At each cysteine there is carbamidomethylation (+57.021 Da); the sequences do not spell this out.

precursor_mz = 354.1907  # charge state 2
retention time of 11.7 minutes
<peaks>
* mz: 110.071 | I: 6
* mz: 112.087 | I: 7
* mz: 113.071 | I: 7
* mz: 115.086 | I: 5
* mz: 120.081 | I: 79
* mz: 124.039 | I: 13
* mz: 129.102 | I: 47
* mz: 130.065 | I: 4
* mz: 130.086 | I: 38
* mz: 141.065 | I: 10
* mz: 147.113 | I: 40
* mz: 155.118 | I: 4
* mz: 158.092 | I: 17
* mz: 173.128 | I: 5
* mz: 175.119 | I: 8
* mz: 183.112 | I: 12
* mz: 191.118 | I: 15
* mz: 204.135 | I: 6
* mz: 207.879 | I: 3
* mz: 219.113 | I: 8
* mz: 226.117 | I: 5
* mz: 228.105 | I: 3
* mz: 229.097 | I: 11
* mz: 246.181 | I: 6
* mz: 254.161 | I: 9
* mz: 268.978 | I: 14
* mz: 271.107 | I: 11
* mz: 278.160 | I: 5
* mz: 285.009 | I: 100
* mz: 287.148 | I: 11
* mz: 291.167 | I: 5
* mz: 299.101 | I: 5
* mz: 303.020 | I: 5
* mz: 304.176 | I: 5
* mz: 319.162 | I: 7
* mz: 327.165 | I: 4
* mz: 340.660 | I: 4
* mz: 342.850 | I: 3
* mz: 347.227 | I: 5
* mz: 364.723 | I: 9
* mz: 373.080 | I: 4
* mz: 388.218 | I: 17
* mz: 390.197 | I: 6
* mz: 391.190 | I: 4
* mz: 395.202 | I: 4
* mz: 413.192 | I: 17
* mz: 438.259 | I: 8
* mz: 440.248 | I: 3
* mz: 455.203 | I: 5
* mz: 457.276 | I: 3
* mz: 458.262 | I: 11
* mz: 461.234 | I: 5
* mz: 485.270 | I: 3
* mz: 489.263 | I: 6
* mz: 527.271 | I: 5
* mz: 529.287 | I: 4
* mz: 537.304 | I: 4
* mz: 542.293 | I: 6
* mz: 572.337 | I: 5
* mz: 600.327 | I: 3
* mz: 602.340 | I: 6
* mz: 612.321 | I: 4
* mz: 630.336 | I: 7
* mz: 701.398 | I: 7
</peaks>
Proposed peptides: {"FATPSGK": 0.98}
Elemental formula: C32H50N8O10; Intensity explained: 37%; Bond coverage: 5 of 6; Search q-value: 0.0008
Fragment annotation:
  120.081 imm. F
  129.102 y1-H2O
  130.086 y1-NH3
  147.113 y1
  191.118 a2
  204.135 y2
  219.113 b2
  291.167 y3
  388.218 y4
  489.263 y5
  542.293 y6-H2O

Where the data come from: Enzyme: trypsin. How were the spectra acquired? On Q Exactive, using HCD.